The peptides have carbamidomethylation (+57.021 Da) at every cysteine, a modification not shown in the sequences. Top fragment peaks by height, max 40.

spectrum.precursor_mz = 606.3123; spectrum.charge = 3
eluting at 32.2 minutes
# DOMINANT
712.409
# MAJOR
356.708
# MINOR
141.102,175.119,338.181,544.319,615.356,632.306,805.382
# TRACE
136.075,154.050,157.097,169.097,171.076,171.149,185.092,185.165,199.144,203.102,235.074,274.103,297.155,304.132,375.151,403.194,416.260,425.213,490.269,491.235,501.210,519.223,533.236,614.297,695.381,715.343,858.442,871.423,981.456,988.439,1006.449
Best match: LSQM(ox)GVTTDGVPAQQLR
Match probability: 99%
Elemental formula: C75H129N23O27S
Theoretical neutral mass: 1815.9149 Da
Intensity explained: 77%
Bond coverage: 8 of 16
Protein: Ras/Rap GTPase-activating protein SynGAP (Syngap1, F6SEU4)
Location: 906-922
Neutral mass: 1815.915 Da
Order not shown by the fragments: L1-G5, T7-G10, Q15-L16
Matched peaks: 141.102 -> PA-CO internal; 157.097 -> GV internal; 169.097 -> PA internal; 175.119 -> y1; 185.092 -> TT-H2O internal; 203.102 -> TT internal; 274.103 -> TDG internal; 297.155 -> PAQ internal; 304.132 -> M(ox)GV internal; 356.708 -> y6++; 375.151 -> TTDG internal; 416.260 -> y3; 425.213 -> PAQQ internal; 533.236 -> b5; 544.319 -> y4; 614.297 -> b6-H2O; 615.356 -> y5; 632.306 -> b6; 695.381 -> y6-NH3; 712.409 -> y6; 715.343 -> b7-H2O; 988.439 -> b10-H2O; 1006.449 -> b10

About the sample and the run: Sample origin: Mus musculus. Recorded for this sample: genotype: PSD95-GFP knock-in, Cre in CaMKII excitatory neurons; neuron type: excitatory; extract: GFP nanobody pull-down of PSD95 complexes. Protease: trypsin. Spectra from LTQ, fragmentation method HCD.